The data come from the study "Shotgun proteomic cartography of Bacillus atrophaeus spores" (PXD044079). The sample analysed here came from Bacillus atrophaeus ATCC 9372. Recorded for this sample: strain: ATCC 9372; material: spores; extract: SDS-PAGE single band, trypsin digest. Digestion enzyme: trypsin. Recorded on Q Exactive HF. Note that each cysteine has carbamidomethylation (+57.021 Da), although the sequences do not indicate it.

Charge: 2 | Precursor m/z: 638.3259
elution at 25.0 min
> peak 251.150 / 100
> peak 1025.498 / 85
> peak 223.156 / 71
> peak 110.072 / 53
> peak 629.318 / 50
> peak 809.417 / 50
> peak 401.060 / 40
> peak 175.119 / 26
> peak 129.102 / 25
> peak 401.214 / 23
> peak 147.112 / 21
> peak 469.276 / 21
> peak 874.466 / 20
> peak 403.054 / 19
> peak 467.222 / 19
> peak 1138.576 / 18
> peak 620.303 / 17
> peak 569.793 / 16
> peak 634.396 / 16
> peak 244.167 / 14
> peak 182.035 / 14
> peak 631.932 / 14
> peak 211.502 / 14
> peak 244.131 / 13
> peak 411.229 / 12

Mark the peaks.
175.119: y(1) +R | 401.214: y(3) +PE | 809.417: y(7) | 1025.498: y(9) +TD | 1138.576: y(10) +L | 569.793: y(10)^2+ | 251.150: b(2) +HL | 467.222: b(4) +TD | 223.156: a(2) | 629.318: parent-H2O^2+ | 110.072: imm(H)

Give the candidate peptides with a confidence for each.
1) HLTDHGTLPER	99%